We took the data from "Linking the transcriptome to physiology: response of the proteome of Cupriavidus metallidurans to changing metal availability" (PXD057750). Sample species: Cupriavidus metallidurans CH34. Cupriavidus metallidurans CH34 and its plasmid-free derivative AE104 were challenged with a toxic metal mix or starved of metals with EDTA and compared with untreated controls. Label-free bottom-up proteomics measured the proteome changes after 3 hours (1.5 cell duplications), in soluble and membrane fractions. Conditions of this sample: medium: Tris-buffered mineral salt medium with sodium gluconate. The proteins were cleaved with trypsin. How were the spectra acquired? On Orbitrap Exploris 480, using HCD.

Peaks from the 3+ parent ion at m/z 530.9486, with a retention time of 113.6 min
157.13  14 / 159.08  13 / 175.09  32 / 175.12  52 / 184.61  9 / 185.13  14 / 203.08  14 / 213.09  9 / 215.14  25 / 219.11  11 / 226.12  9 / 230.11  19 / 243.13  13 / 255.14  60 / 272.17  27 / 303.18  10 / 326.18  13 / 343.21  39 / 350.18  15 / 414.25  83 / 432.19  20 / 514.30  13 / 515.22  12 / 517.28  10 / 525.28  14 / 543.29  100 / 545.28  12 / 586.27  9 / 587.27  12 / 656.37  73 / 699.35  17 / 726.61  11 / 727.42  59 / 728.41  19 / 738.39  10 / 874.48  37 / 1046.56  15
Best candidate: MASAAITAFALEAAPR
Reliability: 0.99
Other possibilities: none in contention
Modifications: none | Monoisotopic mass: 1589.8236 Da | From protein: NAD(P) transhydrogenase subunit alpha part 1 (pntAa, Q1LJ40) | Order not fixed by the main ion series: M1-A2, S3-A5, T7-A8
Peaks accounted for:
- 157.13: int AI-CO
- 159.08: int AS
- 175.09: a2
- 175.12: y1
- 185.13: int AI
- 203.08: b2
- 215.14: int IT
- 219.11: int AF
- 230.11: int ASA
- 243.13: int LE
- 255.14: y2-NH3
- 272.17: y2
- 326.18: y3-NH3
- 343.21: y3
- 414.25: y4
- 432.19: b5
- 517.28: a6
- 525.28: precursor-NH3^3+
- 543.29: y5
- 545.28: b6
- 656.37: y6
- 699.35: b8-H2O
- 727.42: y7
- 874.48: y8
- 1046.56: y10